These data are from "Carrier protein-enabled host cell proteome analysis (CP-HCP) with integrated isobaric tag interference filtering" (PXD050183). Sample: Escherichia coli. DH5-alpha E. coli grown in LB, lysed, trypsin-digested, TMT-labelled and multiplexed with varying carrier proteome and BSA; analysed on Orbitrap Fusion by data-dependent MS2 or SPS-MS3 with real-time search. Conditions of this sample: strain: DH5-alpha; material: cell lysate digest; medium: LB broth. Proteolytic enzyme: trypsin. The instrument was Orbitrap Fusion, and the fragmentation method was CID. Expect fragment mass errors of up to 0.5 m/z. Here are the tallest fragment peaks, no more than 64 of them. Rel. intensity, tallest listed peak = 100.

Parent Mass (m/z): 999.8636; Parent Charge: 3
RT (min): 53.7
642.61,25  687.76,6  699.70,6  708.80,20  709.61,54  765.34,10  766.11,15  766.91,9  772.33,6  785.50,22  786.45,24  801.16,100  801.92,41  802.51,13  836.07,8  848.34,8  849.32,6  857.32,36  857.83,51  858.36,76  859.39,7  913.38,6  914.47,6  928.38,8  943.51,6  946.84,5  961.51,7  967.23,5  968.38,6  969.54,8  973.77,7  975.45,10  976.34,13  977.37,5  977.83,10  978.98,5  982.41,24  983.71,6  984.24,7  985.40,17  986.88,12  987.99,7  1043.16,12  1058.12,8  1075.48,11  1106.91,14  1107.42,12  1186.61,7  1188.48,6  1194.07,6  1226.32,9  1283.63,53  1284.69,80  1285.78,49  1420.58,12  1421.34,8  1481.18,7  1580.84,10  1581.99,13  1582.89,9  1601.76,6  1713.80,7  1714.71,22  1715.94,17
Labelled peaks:
- y7, 785.50
- y8, 914.47
- y11, 1186.61
- y12, 1283.63
- y15, 1580.84
- y16++, 848.34
- y19++, 985.40
- b5, 772.33
- b11++, 709.61
- b12++, 766.11
- b13, 1601.76
- b13++, 801.16
- b14, 1714.71
- b14++, 858.36
- b19++, 1106.91
- b10-H2O, 1284.69
- b17-H2O++, 969.54
- b10-H2O isotope, 1285.78
Top candidate: (tmt)-LGN(deam)TRPC(cam)TTADLALPGSQEPAEVTLR (confidence 40%); (tmt)-LGNTRPC(cam)TTADLALPGSQEPAEVTLR via the M+1 peak (confidence 25%); (tmt)-LGNTRPC(cam)TTADLALPGSQ(deam)EPAEVTLR (confidence 15%)
Neutral mass: 2996.569 Da